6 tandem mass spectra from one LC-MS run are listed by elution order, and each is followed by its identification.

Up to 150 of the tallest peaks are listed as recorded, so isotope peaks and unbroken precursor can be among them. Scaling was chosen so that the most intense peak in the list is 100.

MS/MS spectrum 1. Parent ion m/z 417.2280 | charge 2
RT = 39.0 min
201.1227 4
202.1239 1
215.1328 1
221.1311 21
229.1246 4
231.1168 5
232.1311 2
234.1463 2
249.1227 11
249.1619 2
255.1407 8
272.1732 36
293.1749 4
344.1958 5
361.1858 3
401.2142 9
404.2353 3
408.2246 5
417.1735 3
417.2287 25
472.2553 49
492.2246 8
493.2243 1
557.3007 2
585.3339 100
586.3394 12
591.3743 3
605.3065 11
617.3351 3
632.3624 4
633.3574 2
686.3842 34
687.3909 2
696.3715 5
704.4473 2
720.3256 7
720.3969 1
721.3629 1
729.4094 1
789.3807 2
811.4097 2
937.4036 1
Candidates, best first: {"FTIAEPR": "very high"}
Marked peaks: {"221.1311": "a2", "231.1168": "b2-H2O", "249.1227": "b2", "255.1407": "y2-NH3", "272.1732": "y2", "293.1749": "y5(2+)", "344.1958": "b3-H2O", "401.2142": "y3", "408.2246": "parent-H2O(2+)", "417.2287": "parent(2+)", "472.2553": "y4", "585.3339": "y5", "586.3394": "y5 isotope", "686.3842": "y6", "687.3909": "y6 isotope"}

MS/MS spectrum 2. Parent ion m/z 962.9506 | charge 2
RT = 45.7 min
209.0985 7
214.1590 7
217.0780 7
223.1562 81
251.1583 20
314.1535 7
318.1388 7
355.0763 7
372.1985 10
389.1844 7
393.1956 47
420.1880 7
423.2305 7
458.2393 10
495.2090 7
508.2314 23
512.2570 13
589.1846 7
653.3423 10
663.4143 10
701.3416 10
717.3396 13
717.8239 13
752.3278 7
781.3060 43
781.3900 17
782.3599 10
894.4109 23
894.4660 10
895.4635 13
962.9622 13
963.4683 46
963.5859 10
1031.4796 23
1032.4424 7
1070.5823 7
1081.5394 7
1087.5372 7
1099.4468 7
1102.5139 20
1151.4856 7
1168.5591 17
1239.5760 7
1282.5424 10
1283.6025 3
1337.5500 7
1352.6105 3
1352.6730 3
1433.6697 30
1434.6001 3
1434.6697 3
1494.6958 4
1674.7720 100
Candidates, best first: {"HIPGSPFSAHITGDDSMR": "high"}
Marked peaks: {"223.1562": "a2", "251.1583": "b2", "389.1844": "int. GSPF", "393.1956": "y3", "508.2314": "y4", "717.3396": "y13(2+)", "752.3278": "y14-NH3(2+)", "894.4109": "y8", "894.4660": "b9", "962.9622": "parent(2+)", "1031.4796": "y9", "1102.5139": "y10", "1433.6697": "y13", "1434.6697": "y13 isotope", "1674.7720": "y16"}

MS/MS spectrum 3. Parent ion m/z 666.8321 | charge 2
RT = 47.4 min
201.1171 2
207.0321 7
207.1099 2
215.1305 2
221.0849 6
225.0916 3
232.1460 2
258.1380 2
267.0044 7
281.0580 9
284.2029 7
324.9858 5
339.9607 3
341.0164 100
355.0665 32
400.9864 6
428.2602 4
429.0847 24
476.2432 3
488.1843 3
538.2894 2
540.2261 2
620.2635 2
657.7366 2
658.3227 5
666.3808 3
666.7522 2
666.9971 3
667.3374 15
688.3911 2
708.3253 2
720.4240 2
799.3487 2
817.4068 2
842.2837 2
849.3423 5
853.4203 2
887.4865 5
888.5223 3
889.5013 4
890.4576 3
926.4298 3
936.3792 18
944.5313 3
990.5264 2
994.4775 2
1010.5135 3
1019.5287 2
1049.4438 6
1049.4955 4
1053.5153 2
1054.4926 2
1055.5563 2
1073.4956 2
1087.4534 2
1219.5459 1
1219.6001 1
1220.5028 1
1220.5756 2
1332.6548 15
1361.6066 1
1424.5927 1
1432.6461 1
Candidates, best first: {"IGILSEEDDVDK": "high"}
Marked peaks: {"476.2432": "y4", "658.3227": "parent-NH3(2+)", "849.3423": "y7", "936.3792": "y8", "1049.4438": "y9", "1053.5153": "b10-H2O", "1219.5459": "y11"}

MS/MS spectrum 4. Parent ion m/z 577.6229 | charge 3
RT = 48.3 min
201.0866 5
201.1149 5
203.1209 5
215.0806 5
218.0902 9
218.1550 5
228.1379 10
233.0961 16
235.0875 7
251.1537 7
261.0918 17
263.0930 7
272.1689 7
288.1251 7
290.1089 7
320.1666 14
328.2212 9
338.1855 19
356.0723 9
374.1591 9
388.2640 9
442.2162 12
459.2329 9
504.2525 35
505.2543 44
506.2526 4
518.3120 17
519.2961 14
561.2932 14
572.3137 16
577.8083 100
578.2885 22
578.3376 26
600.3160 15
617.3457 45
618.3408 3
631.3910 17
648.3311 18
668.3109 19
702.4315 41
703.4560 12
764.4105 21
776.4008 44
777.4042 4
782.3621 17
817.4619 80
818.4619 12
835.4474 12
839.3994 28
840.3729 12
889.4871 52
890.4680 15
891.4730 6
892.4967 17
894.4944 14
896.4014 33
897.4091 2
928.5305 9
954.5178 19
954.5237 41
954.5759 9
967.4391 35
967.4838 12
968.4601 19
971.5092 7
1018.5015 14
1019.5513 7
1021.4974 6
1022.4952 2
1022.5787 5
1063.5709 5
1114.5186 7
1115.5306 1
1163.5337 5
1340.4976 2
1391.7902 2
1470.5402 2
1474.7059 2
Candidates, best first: {"KFNNLFAGGNYSEAAK": "high"}
Marked peaks: {"504.2525": "b4", "505.2543": "y5", "600.3160": "b5-NH3", "617.3457": "b5", "668.3109": "y6", "764.4105": "b6", "782.3621": "y7", "835.4474": "b7", "839.3994": "y8", "896.4014": "y9", "897.4091": "y9 isotope", "967.4391": "y10", "1114.5186": "y11", "1115.5306": "y11 isotope"}

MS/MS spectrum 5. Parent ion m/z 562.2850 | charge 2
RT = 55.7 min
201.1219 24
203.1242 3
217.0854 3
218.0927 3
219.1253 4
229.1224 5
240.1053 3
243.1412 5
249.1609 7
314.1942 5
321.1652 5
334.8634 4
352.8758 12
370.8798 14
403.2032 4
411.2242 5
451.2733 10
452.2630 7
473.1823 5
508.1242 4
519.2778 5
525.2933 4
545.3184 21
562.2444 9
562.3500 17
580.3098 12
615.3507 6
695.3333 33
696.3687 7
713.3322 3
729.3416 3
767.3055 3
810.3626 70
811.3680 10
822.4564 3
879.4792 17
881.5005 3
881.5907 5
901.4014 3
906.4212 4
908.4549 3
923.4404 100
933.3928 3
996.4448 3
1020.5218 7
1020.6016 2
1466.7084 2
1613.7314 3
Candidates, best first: {"SLLDDELYR": "very high"}
Marked peaks: {"201.1219": "b2", "411.2242": "b4-H2O", "451.2733": "y3", "580.3098": "y4", "695.3333": "y5", "810.3626": "y6", "811.3680": "y6 isotope", "906.4212": "y7-NH3", "923.4404": "y7"}

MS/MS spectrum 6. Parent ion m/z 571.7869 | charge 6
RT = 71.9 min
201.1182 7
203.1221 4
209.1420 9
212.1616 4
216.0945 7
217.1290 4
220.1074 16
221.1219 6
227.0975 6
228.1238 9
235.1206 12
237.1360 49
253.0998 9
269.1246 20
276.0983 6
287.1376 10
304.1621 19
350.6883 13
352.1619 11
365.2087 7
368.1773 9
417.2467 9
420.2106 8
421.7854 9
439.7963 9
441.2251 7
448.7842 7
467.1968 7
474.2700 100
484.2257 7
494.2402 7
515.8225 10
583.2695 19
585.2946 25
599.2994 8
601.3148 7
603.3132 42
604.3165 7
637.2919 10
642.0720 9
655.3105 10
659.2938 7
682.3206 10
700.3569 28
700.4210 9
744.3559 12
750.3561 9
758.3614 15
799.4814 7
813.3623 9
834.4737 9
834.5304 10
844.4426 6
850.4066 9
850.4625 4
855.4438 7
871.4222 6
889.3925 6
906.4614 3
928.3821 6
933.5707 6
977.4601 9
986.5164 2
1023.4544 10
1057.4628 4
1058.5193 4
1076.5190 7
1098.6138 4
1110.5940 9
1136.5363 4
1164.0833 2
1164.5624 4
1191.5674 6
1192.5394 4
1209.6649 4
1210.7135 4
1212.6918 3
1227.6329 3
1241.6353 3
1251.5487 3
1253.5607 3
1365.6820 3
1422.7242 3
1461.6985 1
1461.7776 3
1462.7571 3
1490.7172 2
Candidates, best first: {"VHMGSVFMPHGLGHLLGIDVHDVGGYPEGIER": "high"}
Marked peaks: {"209.1420": "a2", "235.1206": "int. PH", "237.1360": "b2", "287.1376": "y2-NH3", "304.1621": "y2", "350.6883": "y6(2+)", "352.1619": "int. DVH", "368.1773": "b3", "417.2467": "y3", "474.2700": "y4", "585.2946": "y5-H2O", "603.3132": "y5", "604.3165": "y5 isotope", "700.3569": "y6", "744.3559": "b14(2+)", "758.3614": "b7", "889.3925": "b8", "977.4601": "y9", "1058.5193": "y10-H2O", "1076.5190": "y10", "1191.5674": "y11"}

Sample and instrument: The material is from Oncorhynchus mykiss. Rainbow trout were bath-exposed to Yersinia ruckeri biotype 1 (CSF007-82) or biotype 2 (A7959-11), or mock-exposed to sterile broth, and the posterior intestinal mucosa was sampled to profile proteome changes. Pools of three fish form three biological replicates per group; these runs are the information-dependent acquisition runs at 3 days post exposure. Digestion: trypsin. These spectra were measured on TripleTOF 5600.